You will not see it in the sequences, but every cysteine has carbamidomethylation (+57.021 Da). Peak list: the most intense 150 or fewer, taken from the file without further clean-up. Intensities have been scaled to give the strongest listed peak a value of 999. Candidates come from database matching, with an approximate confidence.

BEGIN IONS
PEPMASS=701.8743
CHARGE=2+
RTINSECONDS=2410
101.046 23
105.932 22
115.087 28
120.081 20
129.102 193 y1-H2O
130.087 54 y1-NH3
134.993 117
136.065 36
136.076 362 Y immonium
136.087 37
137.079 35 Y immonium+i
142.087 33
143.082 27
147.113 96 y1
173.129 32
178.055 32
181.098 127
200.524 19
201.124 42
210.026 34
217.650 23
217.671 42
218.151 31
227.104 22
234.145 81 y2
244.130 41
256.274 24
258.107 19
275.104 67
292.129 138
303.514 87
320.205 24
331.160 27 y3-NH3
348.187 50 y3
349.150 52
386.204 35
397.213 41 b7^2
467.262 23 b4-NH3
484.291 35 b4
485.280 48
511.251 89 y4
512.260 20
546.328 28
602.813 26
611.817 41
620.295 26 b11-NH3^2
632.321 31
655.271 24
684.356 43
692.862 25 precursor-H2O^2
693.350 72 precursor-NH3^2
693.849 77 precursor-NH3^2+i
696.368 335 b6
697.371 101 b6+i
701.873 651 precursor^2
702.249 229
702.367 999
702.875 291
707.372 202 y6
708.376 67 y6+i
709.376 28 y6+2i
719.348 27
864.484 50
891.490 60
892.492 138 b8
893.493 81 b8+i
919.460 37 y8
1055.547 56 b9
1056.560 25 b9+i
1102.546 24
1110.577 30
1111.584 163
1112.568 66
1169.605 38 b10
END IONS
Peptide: RDVLPDPVYNSK - very high
PTMs: none; Molecular formula: C62H99N17O20; Mass error: +6.3 ppm; Bonds covered: 7 of 11; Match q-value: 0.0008; Protein: Small ribosomal subunit protein uS7 (rpsG, A0ABT6T9Q2); Measured neutral mass: 1401.734 Da; Residues the ladder does not order: R1-L4, P5-D6

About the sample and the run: Taxon: Cohnella sp. Recorded for this sample: strain: 56 VKM B-36720; genome: JAZDQE000000000; material: culture supernatant (secretome); extract: in-gel tryptic digest. Digestion enzyme: trypsin. Acquisition: HCD on Q Exactive HF.